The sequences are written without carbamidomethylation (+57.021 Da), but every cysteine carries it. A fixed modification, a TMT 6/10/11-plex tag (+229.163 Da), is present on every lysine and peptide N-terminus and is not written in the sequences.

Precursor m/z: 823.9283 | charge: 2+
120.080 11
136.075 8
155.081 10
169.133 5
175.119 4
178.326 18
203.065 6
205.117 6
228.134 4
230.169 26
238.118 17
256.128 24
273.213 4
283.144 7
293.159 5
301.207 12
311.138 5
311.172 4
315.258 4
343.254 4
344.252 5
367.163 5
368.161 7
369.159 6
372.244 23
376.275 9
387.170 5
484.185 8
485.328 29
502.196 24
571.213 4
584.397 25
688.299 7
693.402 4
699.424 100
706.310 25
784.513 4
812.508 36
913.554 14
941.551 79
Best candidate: AALVDLEPGTMDSV
Certainty: 99%
Alternative assignments: none
Mods: only the fixed ones
Formula: C68[13C]4H120N15[15N]O25S
Monoisotopic mass: 1645.8436 Da
Error: -0.9 ppm
Bond coverage: 8 of 13
Species: Homo sapiens
Peptide ends: one end was not made by the enzyme
Matched peaks: 699.424 is b5 | 941.551 is b7 | 812.508 is b6 | 485.328 is b3 | 230.169 is intact tag | 706.310 is y7 | 584.397 is b4 | 502.196 is int(PGTMD) | 256.128 is int(PGT) | 372.244 is b2 | 238.118 is int(PGT-H2O) | 913.554 is a7 | 301.207 is b1 | 155.081 is int(PG) | 688.299 is y7-H2O | 203.065 is int(DS) | 205.117 is y2 | 387.170 is int(PGTM) | 344.252 is a2 | 784.513 is a6 | 273.213 is a1

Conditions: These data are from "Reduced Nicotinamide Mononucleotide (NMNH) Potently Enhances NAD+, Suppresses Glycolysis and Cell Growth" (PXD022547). This sample is of Homo sapiens origin. Experimental condition: material: cultured cells. The digestion used trypsin. MS instrument: Orbitrap Fusion Lumos | fragmentation: HCD.